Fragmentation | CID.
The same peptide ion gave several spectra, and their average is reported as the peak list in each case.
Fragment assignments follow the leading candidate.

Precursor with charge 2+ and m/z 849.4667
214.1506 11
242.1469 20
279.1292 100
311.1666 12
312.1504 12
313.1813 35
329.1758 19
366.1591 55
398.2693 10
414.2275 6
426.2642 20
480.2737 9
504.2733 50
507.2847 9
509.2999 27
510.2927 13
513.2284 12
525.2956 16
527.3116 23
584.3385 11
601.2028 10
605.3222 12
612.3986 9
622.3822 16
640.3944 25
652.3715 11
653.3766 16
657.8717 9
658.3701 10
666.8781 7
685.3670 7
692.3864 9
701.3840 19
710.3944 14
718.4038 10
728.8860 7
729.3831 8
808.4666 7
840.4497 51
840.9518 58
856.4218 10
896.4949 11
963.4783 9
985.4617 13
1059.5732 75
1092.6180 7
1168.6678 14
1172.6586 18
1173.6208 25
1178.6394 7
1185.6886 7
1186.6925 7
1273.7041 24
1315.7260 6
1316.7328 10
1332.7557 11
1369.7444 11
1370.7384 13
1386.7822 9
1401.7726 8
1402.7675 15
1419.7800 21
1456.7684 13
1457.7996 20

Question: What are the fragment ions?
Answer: 279.1292 y2 | 840.9518 prec-NH3^2 | 366.1591 y3 | 840.4497 prec-H2O^2 | 1173.6208 y10 | 1419.7800 b13 | 242.1469 b2 | 701.3840 b13-H2O^2 | 329.1758 b3 | 525.2956 b5 | 1402.7675 b13-NH3 | 710.3944 b13^2 | 1168.6678 b11-NH3 | 1370.7384 y12 M+1 | 1456.7684 y13 | 311.1666 b3-H2O | 312.1504 b3-NH3 | 513.2284 y4 | 605.3222 b6-NH3 | 584.3385 b11-H2O^2 | 1332.7557 b12 | 214.1506 a2 | 1369.7444 y12 | 718.4038 b7-NH3 | 1316.7328 b12-NH3 M+1 | 658.3701 b12-NH3^2 | 657.8717 b12-H2O^2 | 963.4783 y8 | 507.2847 b5-H2O | 1401.7726 b13-H2O | 729.3831 y13^2 M+1 | 728.8860 y13^2 | 685.3670 y12^2 | 1186.6925 b11 M+1 | 1185.6886 b11 | 666.8781 b12^2 | 1315.7260 b12-NH3

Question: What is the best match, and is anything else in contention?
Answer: QISPVPIHLSIFSPY (prob. 99%)

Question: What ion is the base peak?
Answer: m/z 279.1292: y2, the last 2 residues (PY), charge 1+.

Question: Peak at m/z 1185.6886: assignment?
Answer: That's b11 at m/z 1185.6886, in other words the first 11 residues (QISPVPIHLSI), charge 1+.

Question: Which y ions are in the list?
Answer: y2, y3, y4, y8, y10, y12 and y13.